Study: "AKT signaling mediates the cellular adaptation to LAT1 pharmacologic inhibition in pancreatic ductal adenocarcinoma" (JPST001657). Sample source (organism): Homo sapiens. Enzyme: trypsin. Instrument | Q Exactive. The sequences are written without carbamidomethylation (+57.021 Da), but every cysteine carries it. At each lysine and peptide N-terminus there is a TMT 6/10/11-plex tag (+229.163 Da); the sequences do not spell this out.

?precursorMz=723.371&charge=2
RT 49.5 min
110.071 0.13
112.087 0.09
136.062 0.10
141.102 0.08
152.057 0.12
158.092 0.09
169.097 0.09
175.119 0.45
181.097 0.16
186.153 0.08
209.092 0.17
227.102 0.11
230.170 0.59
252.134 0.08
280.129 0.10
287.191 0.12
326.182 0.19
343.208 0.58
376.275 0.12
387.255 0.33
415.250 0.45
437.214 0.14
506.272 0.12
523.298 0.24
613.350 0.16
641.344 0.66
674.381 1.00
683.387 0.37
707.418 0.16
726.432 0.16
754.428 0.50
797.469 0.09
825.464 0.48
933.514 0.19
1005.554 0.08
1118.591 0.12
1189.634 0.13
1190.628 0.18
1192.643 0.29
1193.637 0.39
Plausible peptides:
1. GGAPELAPT[Phospho]PAR 0.99
Chemical formula: C57[13C]4H102N16[15N]O21P; Calculated monoisotopic mass: 1444.7278 Da; Backbone bonds with an ion: 7 of 11; Species: Homo sapiens
Peaks accounted for: 112.087 -> R-NH3 immonium, 141.102 -> AP-CO internal, 158.092 -> y1-NH3, 169.097 -> AP internal, 175.119 -> y1, 209.092 -> PE-H2O internal, 227.102 -> PE internal, 230.170 -> tag ion, 287.191 -> b1, 326.182 -> y3-NH3, 343.208 -> y3, 387.255 -> a3, 415.250 -> b3, 523.298 -> y5-H3PO4, 613.350 -> a5, 641.344 -> b5, 674.381 -> parent-H3PO4²⁺, 707.418 -> y7-H3PO4, 726.432 -> a6, 754.428 -> b6, 797.469 -> a7, 825.464 -> b7, 933.514 -> y9-H3PO4, 1005.554 -> b9-H3PO4